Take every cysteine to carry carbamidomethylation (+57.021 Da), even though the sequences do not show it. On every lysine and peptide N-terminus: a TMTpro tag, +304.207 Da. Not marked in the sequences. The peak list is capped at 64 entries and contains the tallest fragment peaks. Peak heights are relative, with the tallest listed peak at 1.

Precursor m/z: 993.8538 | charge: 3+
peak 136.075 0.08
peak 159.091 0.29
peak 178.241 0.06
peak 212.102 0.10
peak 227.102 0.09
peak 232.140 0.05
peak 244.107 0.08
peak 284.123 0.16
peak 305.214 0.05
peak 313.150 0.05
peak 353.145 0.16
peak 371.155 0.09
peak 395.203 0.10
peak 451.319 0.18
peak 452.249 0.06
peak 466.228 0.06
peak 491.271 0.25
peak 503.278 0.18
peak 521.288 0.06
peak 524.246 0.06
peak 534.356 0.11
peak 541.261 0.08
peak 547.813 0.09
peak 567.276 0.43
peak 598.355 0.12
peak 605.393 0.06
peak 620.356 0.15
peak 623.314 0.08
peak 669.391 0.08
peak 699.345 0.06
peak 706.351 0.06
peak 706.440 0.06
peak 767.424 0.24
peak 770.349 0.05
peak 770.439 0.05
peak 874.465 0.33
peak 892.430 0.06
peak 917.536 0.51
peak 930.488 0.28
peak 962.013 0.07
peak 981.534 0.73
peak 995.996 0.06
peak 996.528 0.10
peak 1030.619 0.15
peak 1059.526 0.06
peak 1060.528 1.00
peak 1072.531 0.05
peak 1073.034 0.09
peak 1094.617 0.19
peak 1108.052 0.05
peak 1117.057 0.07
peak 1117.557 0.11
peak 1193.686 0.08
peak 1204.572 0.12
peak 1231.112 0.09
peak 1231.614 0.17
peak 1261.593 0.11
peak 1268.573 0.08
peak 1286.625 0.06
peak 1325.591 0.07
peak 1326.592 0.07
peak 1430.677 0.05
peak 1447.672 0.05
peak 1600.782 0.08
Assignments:
1060.53,b7
981.53,y6
917.54,y6-CH4SO
567.28,b2
874.47,b5
159.09,Imm-W
491.27,y6²⁺
1094.62,y7
451.32,y1
503.28,b2-CH4SO
284.12,int(GEP)
1030.62,y7-CH4SO
598.36,y2
534.36,y2-CH4SO
996.53,b7-CH4SO
212.10,int(PN)
371.16,int(PEGS)
227.10,int(EP)
547.81,y7²⁺
244.11,int(GW)
541.26,int(PEGSLG)
669.39,y3
1600.78,b13
1193.69,y8
1286.63,b9
452.25,b1
706.44,y4-CH4SO
605.39,y3-CH4SO
1430.68,b11
305.21,tag ion
770.44,y4
313.15,int(PNT)
Interpretation: M[+15.9949]DPPLGEPEGSLGWVLPNTAM[+15.9949]K - confident, 99%
PTMs: oxidation on M1 and oxidation on M21 | Molecular formula: C120[13C]14H213N27[15N]4O40S2 | Calculated monoisotopic mass: 2978.5379 Da | Error: +0.6 ppm | Intensity explained: 67% | Backbone bonds with an ion: 14 of 21 | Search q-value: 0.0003 | Protein: Ras-related GTP-binding protein B (RRAGB, Q5VZM2)

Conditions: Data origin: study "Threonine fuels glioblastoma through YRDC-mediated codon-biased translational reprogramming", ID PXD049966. Species sampled: Homo sapiens. Proteolysis was carried out with trypsin. The measurements used Orbitrap Fusion Lumos as the mass spectrometer and HCD for fragmentation.